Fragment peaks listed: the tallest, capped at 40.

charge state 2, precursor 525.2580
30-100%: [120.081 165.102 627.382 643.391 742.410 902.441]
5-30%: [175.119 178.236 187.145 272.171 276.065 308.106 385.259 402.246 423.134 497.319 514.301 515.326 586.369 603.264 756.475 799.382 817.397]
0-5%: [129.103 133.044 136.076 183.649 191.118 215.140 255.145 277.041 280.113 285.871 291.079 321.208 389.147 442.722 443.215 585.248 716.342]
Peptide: FC[Carbamidomethyl]DLELPR - almost certain
Modified residues: carbamidomethylation on C2 | Precursor error: +0.3 ppm | Share of listed intensity explained: 58% | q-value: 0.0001 | Taxon: Trichoplusia ni | Residues whose order the peaks leave open: none
Marked peaks: 120.081 F immonium | 133.044 C(cam) immonium | 175.119 y1 | 255.145 y2-NH3 | 272.171 y2 | 276.065 internal C[Carbamidomethyl]D | 280.113 a2 | 308.106 b2 | 385.259 y3 | 389.147 internal C[Carbamidomethyl]DL | 423.134 b3 | 442.722 y7-H2O^2 | 443.215 y7-NH3^2 | 514.301 y4 | 627.382 y5 | 742.410 y6 | 902.441 y7

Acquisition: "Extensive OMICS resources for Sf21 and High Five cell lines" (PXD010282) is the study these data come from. The study covers Spodoptera frugiperda and Trichoplusia ni. The sample: strain: High Five; material: cells; extract: tryptic peptides, high pH reversed-phase prefractionated; method: MaxQuant Andromeda peak list, HCD FTMS. Peptides were generated by digestion with trypsin. The software merged each recognised isotope cluster into one peak at charge 1.